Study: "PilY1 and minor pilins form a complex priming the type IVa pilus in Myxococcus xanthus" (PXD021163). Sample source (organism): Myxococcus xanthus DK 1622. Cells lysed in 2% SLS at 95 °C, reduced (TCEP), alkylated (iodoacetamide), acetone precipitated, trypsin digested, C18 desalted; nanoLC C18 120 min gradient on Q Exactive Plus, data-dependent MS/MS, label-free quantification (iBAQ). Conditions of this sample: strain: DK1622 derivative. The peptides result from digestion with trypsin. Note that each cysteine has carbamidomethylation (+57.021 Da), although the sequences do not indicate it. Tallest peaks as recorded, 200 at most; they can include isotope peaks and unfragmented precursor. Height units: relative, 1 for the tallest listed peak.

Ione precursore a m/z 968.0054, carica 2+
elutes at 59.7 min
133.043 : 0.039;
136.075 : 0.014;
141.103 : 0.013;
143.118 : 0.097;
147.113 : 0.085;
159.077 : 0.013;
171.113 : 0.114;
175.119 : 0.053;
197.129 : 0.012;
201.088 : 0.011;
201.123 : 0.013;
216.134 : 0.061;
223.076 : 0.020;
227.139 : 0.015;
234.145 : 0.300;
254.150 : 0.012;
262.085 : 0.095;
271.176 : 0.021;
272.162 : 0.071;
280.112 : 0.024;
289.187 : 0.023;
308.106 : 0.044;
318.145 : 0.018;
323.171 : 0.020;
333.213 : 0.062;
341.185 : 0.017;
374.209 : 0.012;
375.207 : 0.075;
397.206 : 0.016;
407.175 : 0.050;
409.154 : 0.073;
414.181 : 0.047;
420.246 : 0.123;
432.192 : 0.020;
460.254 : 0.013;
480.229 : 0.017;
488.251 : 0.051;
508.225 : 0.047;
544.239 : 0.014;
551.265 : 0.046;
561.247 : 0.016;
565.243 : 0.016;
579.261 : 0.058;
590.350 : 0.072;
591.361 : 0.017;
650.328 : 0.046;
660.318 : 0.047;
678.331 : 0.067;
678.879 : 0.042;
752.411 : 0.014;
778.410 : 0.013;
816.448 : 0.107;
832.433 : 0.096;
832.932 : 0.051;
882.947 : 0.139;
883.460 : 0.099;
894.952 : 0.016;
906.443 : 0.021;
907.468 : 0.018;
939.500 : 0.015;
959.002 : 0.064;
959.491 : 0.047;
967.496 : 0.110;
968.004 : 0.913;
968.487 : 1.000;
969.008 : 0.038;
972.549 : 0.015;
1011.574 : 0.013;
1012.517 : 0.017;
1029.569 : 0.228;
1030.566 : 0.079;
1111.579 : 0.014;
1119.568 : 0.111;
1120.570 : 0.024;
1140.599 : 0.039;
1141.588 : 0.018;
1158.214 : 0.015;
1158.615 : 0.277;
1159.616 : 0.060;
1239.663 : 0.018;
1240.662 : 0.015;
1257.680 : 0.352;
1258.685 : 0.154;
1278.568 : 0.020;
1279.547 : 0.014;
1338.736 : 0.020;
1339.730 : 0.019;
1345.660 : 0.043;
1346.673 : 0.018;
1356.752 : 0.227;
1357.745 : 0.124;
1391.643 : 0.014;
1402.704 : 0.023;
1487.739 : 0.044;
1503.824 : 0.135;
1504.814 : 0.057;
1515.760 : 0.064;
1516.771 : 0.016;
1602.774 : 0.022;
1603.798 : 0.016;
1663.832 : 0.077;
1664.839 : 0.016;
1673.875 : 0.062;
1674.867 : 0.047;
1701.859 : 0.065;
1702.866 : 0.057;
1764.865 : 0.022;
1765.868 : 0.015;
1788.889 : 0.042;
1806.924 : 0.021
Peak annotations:
- 147.113: y1 +K
- 234.145: y2 +S
- 333.213: y3 +V
- 420.246: y4 +S
- 590.350: y6 +GL
- 816.448: y8 +PE
- 972.549: y9 +R
- 1029.569: y10 +G
- 1158.615: y11 +E
- 1257.680: y12 +V
- 1356.752: y13 +V
- 678.879: y13 2+
- 1503.824: y14 +F
- 752.411: y14 2+
- 1663.832: y15 +C
- 832.433: y15 2+
- 882.947: y16 2+ +T
- 939.500: y17 2+ +I
- 171.113: b2 +GI
- 272.162: b3 +T
- 432.192: b4 +C
- 579.261: b5 +F
- 678.331: b6 +V
- 906.443: b8 +VE
- 1119.568: b10 +GR
- 1345.660: b12 +PE
- 1515.760: b14 +GL
- 1602.774: b15 +S
- 1701.859: b16 +V
- 1788.889: b17 +S
- 894.952: b17 2+
- 216.134: y2-H2O
- 1011.574: y10-H2O
- 1140.599: y11-H2O
- 1141.588: y11-NH3
- 1239.663: y12-H2O
- 1338.736: y13-H2O
- 254.150: b3-H2O
- 414.181: b4-H2O
- 561.247: b5-H2O
- 660.318: b6-H2O
- 143.118: a2
- 551.265: a5
- 1673.875: a16
- 959.002: precursor-H2O 2+
- 959.491: precursor-NH3 2+
- 968.004: precursor 2+
- 201.123: int. LS
- 262.085: int. TC
- 280.112: int. CF-CO
- 308.106: int. CF
- 397.206: int. PEGL
- 407.175: int. CFV
- 409.154: int. TCF
- 508.225: int. TCFV
- 133.043: Imm-C(cam)
- 832.932: y15 2+ iso1
- 1030.566: y10 iso1
- 1120.570: b10 iso1
- 1159.616: y11 iso1
- 1240.662: y12-H2O iso1
- 1258.685: y12 iso1
- 1339.730: y13-H2O iso1
- 1346.673: b12 iso1
- 1357.745: y13 iso1
- 1516.771: b14 iso1
- 1664.839: y15 iso1
- 1674.867: a16 iso1
- 1702.866: b16 iso1
Top candidate: GITCFVVEGRPEGLSVSK (99%)
Mods: only the fixed ones
Calculated mass: 1933.9931 Da
Intensity explained: 73%
Bonds covered: 15 of 17
Taxon: Myxococcus xanthus
Residues the ladder does not order: P11-E12, G13-L14